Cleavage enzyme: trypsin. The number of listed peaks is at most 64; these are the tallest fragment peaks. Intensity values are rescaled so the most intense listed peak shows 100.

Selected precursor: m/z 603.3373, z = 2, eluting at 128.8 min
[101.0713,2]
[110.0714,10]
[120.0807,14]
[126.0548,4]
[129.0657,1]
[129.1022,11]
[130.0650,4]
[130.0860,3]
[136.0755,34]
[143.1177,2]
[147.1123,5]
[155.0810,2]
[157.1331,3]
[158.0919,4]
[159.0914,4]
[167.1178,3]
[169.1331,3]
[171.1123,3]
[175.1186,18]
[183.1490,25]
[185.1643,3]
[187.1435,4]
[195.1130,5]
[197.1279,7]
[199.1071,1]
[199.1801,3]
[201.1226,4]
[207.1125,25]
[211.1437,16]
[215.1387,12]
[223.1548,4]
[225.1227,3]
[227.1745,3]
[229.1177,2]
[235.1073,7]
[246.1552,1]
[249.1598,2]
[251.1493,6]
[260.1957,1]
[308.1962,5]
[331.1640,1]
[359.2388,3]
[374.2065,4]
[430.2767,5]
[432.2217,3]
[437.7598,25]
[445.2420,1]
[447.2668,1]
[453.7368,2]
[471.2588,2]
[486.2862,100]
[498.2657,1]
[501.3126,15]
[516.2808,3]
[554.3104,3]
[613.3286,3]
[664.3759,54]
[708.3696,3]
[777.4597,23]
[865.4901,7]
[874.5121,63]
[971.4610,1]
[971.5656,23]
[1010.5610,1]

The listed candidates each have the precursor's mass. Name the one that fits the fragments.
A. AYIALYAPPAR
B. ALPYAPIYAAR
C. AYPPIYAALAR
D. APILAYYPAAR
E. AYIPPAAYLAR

C. Totals of matched b and y ions: 5 for A, 5 for B, 12 for C, 2 for D and 9 for E.

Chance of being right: 99%
Fragment annotation:
175.12 y1
246.16 y2
359.24 y3
430.28 y4
501.31 y5
664.38 y6
777.46 y7
874.51 y8
437.76 y8(2+)
971.57 y9
486.29 y9(2+)
235.11 b2
158.09 y1-NH3
207.11 a2
167.12 int PP-CO
183.15 int PI-CO
195.11 int PP
211.14 int PI
308.20 int PPI
374.21 int PIY
445.24 int PIYA
471.26 int YPPI
516.28 int PIYAA
613.33 int PPIYAA
136.08 Y immonium